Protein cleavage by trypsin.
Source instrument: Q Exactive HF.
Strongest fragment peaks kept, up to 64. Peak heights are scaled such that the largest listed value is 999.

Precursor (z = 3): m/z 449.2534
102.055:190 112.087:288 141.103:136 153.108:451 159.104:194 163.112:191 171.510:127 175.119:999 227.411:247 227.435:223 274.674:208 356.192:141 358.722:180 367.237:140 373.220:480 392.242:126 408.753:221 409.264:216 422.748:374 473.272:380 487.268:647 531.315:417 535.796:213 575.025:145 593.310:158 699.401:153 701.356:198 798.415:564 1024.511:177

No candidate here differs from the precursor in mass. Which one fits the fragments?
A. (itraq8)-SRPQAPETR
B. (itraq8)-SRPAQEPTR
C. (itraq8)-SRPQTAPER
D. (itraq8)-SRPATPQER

The answer is (itraq8)-SRPAQEPTR, option B. Matched ions (b and y): 7 for A, 10 for B, 6 for C and 6 for D.

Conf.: firm, 99%
Assignments:
y1: 175.119
b6 2+: 487.268
y7: 798.415
y3: 373.220
b2-NH3: 531.315
b5 2+: 422.748
imm R-NH3: 112.087
b7 2+: 535.796
b2 2+: 274.674
y6: 701.356
imm E: 102.055
b4 2+: 358.722
b4-NH3: 699.401
y3-NH3: 356.192
b1: 392.242